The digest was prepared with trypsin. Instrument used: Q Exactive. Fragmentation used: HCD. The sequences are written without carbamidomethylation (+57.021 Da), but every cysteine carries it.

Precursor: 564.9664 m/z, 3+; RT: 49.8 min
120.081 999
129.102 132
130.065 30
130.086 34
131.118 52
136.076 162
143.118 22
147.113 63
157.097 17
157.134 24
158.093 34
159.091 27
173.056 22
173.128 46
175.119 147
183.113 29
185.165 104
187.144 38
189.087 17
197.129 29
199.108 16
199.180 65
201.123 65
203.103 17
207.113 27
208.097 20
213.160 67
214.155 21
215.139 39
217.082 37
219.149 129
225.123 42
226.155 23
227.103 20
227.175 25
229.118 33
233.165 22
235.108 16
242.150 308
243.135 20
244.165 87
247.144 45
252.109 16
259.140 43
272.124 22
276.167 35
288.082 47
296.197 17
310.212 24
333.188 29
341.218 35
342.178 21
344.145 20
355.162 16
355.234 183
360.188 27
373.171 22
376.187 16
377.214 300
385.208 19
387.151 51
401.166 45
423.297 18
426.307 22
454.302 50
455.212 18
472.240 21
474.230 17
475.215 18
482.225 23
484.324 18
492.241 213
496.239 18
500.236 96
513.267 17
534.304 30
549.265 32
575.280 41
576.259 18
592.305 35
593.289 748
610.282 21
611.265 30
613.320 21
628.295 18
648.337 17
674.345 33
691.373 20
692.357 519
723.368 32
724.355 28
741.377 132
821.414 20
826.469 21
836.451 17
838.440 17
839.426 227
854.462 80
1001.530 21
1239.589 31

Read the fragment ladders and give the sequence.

The precursor m/z of 564.9664 at charge 3+ translates to a neutral mass of 1691.877 Da.

Take water plus a proton (19.018) as the start and read the y series from the C-terminus:
y1 175.119: +156.101 = R
y2 276.167: +101.048 = T
y3 377.214: +101.047 = T
y4 492.241: +115.027 = a gap consistent with D
y5 593.289: +101.048 = T
y6 692.357: +99.068 = V
y7 839.426: +147.069 = F
y(n) 1239.589: +400.163 = a gap that this step does not resolve
Beyond the last y ion, up to the whole peptide (MH+): 453.30 = a gap that this step does not resolve

We read the b series from the N-terminus, starting from a proton (1.007):
b2 242.150: +241.143 = possibly L/I + Q
b3 355.234: +113.084 = L/I
b4 454.302: +99.068 = V
b(n) 741.377: +287.075 = a gap that this step does not resolve
b(n) 854.462: +113.085 = L/I
b(n) 1001.530: +147.068 = F

These steps get as far as (241.143 Da)LV(287.075 Da)LFVT(115.027 Da)TTR, leaving the gaps open. Any L could be I.

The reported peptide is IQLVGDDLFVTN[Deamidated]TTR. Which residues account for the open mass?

IQ accounts for the 241.143 gap (calc. 241.143).
GDD accounts for the 287.075 gap (calc. 287.075).
N[Deamidated] accounts for the 115.027 gap (calc. 115.027).
Peptide mass: 1691.873 Da (calculated).

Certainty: 0.99
Labelled peaks:
120.081 Imm-F
593.289 y5
692.357 y6
242.150 b2
377.214 y3
839.426 y7
492.241 y4
355.234 b3
175.119 y1
129.102 int(VG-28)
741.377 b7
219.149 int(FV-28)
185.165 int(LV-28)
854.462 b8
213.160 int(LV)
201.123 int(VT)
387.151 int(VGDD)
454.302 b4
288.082 int(GDD)
173.128 int(VT-28)
401.166 int(GDDL)
247.144 int(FV)
259.140 y2-17
225.123 b2-17
575.280 y5-18
217.082 int(TN[Deamidated])
276.167 y2
341.218 int(QLV)
158.093 y1-17
229.118 int(DL)
674.345 y6-18
723.368 b7-18
1239.589 y11
183.113 int(VT-18)
724.355 b7-17
360.188 y3-17
272.124 int(VGD)
426.307 a4
173.056 int(GD)
826.469 a8
1001.530 b9
214.155 a2
344.145 int(DDL)
821.414 y7-18
385.208 int(LVGD)
576.259 y5-17
475.215 y4-17
836.451 b8-18
203.103 int(TT)
157.097 int(VG)
474.230 y4-18
189.087 int(TN[Deamidated]-28)
376.187 int(DLF)